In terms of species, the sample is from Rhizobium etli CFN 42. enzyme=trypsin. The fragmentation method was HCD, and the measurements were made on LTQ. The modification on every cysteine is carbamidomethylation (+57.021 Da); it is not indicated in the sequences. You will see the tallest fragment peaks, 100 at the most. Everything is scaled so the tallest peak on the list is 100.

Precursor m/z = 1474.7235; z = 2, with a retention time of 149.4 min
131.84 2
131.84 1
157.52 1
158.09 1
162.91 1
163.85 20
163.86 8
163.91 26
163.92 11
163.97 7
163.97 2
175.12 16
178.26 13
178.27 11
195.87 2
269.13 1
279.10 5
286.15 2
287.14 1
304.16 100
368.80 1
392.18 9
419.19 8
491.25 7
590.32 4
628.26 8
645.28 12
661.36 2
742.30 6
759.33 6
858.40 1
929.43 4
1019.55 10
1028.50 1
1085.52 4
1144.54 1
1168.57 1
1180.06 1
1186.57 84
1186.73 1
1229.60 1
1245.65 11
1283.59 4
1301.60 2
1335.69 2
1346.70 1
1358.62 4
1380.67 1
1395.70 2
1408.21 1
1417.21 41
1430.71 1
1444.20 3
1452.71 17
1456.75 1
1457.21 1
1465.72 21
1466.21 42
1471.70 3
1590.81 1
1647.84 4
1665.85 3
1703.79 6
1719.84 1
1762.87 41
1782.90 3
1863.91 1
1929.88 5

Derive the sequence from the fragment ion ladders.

A precursor at m/z 1474.7235 with charge 2+ means a neutral mass of 2947.432 Da.

Start at 19.018 (water plus a proton) and follow the y series from the C-terminus:
y1 175.12: +156.10 = R
y2 304.16: +129.04 = E
y3 419.19: +115.03 = D
y5 645.28: +226.09 = maybe E + P; order not shown
y6 759.33: +114.05 = N
y7 858.40: +99.07 = V
y8 929.43: +71.03 = A
y9 1028.50: +99.07 = V
y10 1085.52: +57.02 = G
y11 1186.57: +101.05 = T
y12 1301.60: +115.03 = D
y13 1358.62: +57.02 = G
y14 1471.70: +113.08 = L/I
y16 1703.79: +232.09 = maybe M + T; order not shown
y18 1929.88: +226.09 = maybe E + P; order not shown
Delta (MH+ - last y): 1018.56 = a gap that this step does not resolve

The b ions, taken from the N-terminus, build up from a proton (1.007):
b2 279.10: +278.09 = maybe D + Y, or F + M, or M + M(+15.99); order not shown
b3 392.18: +113.08 = L/I
b4 491.25: +99.07 = V
b5 590.32: +99.07 = V
b6 661.36: +71.04 = A
b? 1019.55: +358.19 = a gap that this step does not resolve
b? 1245.65: +226.10 = maybe E + P; order not shown
b? 1346.70: +101.05 = T
b? 1590.81: +244.11 = maybe F + P, or L/I + M; order not shown
b? 1647.84: +57.03 = G
b? 1762.87: +115.03 = D
b? 1863.91: +101.04 = T

Across the two ladders, b 1346.70 to the complement of y 1471.70: 131.05 = M

Partial sequence: {278.09}LVVA{358.19}{226.10}TMLGDTGVAVN{226.09}DER. I and L are not distinguished.

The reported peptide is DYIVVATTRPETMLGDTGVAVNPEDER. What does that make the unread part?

278.09 Da is DY, whose residues add up to 278.090.
358.19 Da is TTR, whose residues add up to 358.196.
226.10 Da is PE, whose residues add up to 226.095.
226.09 Da is PE, whose residues add up to 226.095.
Total: 2947.423 Da calculated, 2947.432 Da from the precursor.

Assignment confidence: confident
Ion assignments:
y1-NH3+: 158.09
y1+: 175.12
b2+: 279.10
y2-H2O+: 286.15
y2-NH3+: 287.14
y2+: 304.16
b3+: 392.18
y3+: 419.19
b4+: 491.25
b5+: 590.32
y5-NH3+: 628.26
y5+: 645.28
b6+: 661.36
y6-NH3+: 742.30
y6+: 759.33
y7+: 858.40
y8+: 929.43
b9+: 1019.55
y9+: 1028.50
y10+: 1085.52
y21++: 1144.54
y11-H2O+: 1168.57
y22++: 1180.06
y11+: 1186.57
y23++: 1229.60
b11+: 1245.65
y12-H2O+: 1283.59
y12+: 1301.60
b12+: 1346.70
y13+: 1358.62
y26-H2O++: 1408.21
y26++: 1417.21
p-H2O++: 1465.72
p-NH3++: 1466.21
y14+: 1471.70
b14+: 1590.81
b15+: 1647.84
y16+: 1703.79
b16+: 1762.87
b17+: 1863.91
y18+: 1929.88